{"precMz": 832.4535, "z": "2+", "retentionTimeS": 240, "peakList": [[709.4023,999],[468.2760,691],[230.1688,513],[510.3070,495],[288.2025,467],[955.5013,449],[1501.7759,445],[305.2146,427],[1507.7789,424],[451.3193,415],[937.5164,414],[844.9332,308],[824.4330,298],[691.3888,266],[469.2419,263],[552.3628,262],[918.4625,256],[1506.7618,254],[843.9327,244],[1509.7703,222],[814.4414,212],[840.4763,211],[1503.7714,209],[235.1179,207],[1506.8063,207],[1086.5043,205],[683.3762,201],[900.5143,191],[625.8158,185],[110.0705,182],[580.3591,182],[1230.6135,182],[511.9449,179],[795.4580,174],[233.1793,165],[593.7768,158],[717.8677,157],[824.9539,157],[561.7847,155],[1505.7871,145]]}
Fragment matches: 305.21 (cleaved tag) | 451.32 (y1) | 468.28 (b1) | 580.36 (y2) | 691.39 (y3-H2O) | 709.40 (y3) | 824.43 (y4) | 840.48 (b5) | 937.52 (y5) | 955.50 (b6)
Proposed peptide: (tmtpro)-YGTTLDEEK(tmtpro)
Confidence: very strong
Lower-ranked matches: none in contention
Monoisotopic mass: 1662.8962 Da
Error: -2.2 ppm
Bonds covered: 6 of 8
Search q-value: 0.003
Protein match: Teneurin-4 (TENM4, Q6N022)
Location: 2679-2687
Species: Homo sapiens
Neutral mass: 1662.892 Da
Residues whose order the peaks leave open: G2-T4

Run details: Sample origin: Homo sapiens. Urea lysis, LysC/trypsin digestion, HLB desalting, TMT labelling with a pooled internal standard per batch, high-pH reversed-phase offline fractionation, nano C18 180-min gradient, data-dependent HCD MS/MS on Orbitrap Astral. Digestion enzyme: trypsin. Instrument used: Orbitrap Astral. Fragmentation used: HCD.